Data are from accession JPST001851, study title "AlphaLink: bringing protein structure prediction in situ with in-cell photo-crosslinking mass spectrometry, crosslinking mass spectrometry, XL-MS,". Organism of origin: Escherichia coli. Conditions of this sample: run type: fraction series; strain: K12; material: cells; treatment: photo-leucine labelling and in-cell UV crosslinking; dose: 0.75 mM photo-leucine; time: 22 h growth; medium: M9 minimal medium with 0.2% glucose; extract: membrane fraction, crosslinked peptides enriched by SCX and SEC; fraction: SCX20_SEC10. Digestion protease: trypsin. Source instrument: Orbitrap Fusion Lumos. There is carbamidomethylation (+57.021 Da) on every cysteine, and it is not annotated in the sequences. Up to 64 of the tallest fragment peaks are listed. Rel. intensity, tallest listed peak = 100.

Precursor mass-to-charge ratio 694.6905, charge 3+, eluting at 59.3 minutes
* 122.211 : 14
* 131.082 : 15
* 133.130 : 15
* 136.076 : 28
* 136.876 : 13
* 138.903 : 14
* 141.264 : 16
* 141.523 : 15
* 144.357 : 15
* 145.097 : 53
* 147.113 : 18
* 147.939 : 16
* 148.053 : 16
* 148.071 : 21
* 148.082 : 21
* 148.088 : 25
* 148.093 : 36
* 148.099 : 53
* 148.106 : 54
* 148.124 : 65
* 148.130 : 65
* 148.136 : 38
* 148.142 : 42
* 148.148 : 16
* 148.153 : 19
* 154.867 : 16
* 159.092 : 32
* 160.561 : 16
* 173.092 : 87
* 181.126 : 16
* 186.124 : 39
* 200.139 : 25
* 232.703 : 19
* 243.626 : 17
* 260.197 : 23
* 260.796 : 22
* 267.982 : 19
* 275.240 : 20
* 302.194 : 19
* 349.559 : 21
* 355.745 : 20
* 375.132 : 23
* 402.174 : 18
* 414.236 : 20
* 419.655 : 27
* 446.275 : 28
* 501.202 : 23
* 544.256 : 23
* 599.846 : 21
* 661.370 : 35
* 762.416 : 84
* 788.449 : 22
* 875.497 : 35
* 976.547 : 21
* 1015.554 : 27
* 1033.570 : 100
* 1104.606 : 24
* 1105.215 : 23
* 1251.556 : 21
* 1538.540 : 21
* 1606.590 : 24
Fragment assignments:
m/z 145.097: a2
m/z 147.113: y1
m/z 159.092: immonium W
m/z 173.092: b2
m/z 260.197: y2
m/z 402.174: internal SQW
m/z 414.236: internal LNVS
m/z 446.275: y3
m/z 661.370: y5
m/z 762.416: y6
m/z 875.497: y7
m/z 976.547: y8
m/z 1015.554: y9-H2O
m/z 1033.570: y9
m/z 1104.606: y10
Call: TALNVSGSM[+15.9949]TAGTLTSQWLK (firm)
Molecular formula: C89H148N24O31S
Theoretical neutral mass: 2081.0463 Da
Bonds covered: 10 of 19
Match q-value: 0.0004
Taxon: Escherichia coli
Precursor neutral mass: 2081.050 Da
Residues whose order the peaks leave open: T1-A2, L3-T10, S16-Q17